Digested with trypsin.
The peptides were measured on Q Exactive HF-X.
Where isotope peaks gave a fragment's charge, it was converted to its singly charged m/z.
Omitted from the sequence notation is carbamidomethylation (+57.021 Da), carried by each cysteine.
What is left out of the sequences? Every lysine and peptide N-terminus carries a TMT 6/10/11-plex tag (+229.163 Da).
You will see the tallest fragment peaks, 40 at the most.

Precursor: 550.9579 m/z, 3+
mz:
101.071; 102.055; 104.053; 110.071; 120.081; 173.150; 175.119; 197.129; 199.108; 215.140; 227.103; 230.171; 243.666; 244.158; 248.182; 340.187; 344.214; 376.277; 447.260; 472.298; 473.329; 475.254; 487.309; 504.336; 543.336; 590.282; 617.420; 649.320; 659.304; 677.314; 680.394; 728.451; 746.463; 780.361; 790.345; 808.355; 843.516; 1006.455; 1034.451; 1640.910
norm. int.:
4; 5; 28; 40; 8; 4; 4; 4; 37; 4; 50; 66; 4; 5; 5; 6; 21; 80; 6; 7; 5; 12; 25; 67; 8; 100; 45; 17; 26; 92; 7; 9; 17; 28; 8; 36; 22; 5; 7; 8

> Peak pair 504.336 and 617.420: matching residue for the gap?
The gap amounts to 113.084; the matching residue is leucine or isoleucine (L/I) at residue mass 113.084.

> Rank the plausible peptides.
NMDSMPELQK 99%

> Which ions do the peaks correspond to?
590.282 (b3) | 677.314 (b4) | 376.277 (y1) | 504.336 (y2) | 230.171 (cleaved tag) | 227.103 (internal PE) | 617.420 (y3) | 199.108 (internal PE-28) | 808.355 (b5) | 780.361 (a5) | 104.053 (imm M) | 659.304 (b4-18) | 487.309 (y2-17) | 843.516 (y5) | 344.214 (b1) | 746.463 (y4) | 649.320 (a4) | 475.254 (b2) | 728.451 (y4-18) | 790.345 (b5-18) | 1034.451 (b7) | 447.260 (a2) | 340.187 (internal PEL) | 1006.455 (a7) | 102.055 (imm E) | 244.158 (y2-17^2) | 101.071 (imm Q)

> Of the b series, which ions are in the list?
b1, b2, b3, b4, b5 and b7.

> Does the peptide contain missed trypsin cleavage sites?
Missed sites: 0.